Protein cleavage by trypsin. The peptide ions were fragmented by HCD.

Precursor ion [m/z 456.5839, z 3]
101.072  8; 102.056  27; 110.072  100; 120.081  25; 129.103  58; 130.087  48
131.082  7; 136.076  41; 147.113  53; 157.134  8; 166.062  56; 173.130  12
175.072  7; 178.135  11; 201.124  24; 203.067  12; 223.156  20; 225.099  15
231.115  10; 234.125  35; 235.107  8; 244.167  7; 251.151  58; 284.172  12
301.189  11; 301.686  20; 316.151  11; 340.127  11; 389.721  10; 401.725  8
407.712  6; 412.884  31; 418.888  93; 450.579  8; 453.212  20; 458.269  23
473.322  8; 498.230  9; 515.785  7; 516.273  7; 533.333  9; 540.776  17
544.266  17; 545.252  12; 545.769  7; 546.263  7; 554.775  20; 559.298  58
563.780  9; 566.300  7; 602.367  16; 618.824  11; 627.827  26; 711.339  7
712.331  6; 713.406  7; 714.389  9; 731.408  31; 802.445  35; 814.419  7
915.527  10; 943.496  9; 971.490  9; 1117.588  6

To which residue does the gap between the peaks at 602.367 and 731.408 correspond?
The gap comes to 129.041. The residue that fits is glutamate (E), residue mass 129.043.

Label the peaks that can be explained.
102.056,Imm-E
110.072,Imm-H
129.103,y1-18
130.087,y1-17
147.113,y1
175.072,int(SD-28)
203.067,int(SD)
223.156,a2
225.099,int(HS)
251.151,b2
301.686,y5^2
316.151,int(SDL)
340.127,int(HSD)
401.725,y7^2
418.888,y11^3
450.579,prec-18^3
453.212,b4
458.269,y8^2
473.322,y4
515.785,y9^2
545.769,b10-18^2
546.263,b10-17^2
554.775,b10^2
559.298,y10^2
566.300,b5
602.367,y5
618.824,y11-18^2
627.827,y11^2
731.408,y6
802.445,y7
915.527,y8
1117.588,y10

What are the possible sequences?
IHSDLAEERGLK
Estimated confidence: 0.99